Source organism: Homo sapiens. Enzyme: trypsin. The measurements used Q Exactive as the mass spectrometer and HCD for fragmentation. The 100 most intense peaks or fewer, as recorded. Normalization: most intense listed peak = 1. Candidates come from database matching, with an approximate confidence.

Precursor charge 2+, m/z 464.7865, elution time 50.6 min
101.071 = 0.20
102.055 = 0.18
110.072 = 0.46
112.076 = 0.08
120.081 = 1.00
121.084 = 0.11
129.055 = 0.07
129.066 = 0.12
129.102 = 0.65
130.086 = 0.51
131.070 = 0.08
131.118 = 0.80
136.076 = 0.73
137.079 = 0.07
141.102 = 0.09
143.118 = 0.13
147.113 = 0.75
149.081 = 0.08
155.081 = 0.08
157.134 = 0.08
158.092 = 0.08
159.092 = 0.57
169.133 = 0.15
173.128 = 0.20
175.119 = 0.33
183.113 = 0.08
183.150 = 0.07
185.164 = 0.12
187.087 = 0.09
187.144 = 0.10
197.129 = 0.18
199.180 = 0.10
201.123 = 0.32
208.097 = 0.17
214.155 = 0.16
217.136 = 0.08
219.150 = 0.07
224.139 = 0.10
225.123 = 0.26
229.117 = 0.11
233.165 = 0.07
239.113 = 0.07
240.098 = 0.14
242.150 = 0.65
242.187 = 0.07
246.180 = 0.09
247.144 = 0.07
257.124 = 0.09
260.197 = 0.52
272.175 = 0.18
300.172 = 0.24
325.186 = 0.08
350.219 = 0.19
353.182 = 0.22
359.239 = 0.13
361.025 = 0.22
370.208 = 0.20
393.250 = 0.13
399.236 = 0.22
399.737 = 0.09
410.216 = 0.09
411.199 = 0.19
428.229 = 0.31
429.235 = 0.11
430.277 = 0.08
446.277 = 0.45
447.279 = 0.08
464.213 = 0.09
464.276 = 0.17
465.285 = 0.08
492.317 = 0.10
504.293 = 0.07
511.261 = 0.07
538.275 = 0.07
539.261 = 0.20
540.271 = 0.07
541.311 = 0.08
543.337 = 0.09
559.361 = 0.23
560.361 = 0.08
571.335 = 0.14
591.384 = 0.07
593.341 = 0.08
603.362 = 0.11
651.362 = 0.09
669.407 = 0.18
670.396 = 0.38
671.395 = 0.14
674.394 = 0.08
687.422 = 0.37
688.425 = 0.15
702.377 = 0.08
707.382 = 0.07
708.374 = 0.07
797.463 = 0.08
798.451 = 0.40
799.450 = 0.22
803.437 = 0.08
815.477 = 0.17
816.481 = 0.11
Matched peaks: 101.071 (imm(Q)), 129.102 (y1-H2O), 130.086 (y1-NH3), 147.113 (y1), 159.092 (imm(W)), 214.155 (a2), 224.139 (b2-H2O), 225.123 (b2-NH3), 242.150 (b2), 242.187 (y2-H2O), 260.197 (y2), 353.182 (b3-NH3), 370.208 (b3), 428.229 (internal QLW), 429.235 (internal QLW isotope), 446.277 (y3), 447.279 (y3 isotope), 541.311 (internal QLWL), 559.361 (y4), 560.361 (y4 isotope), 651.362 (b5-H2O), 670.396 (y5-NH3), 671.395 (y5-NH3 isotope), 687.422 (y5), 688.425 (y5 isotope), 798.451 (y6-NH3), 799.450 (y6-NH3 isotope), 815.477 (y6), 816.481 (y6 isotope)
Possible identities:
  LQQLWLK (very high, 99%)
Modified residues: none
Formula: C45H73N11O10
Calculated mass: 927.5542 Da
Mass error: +4.6 ppm
Matched intensity: 43%
Backbone bonds with an ion: 6 of 6
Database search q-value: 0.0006
Measured neutral mass: 927.558 Da
Order not fixed by the main ion series: none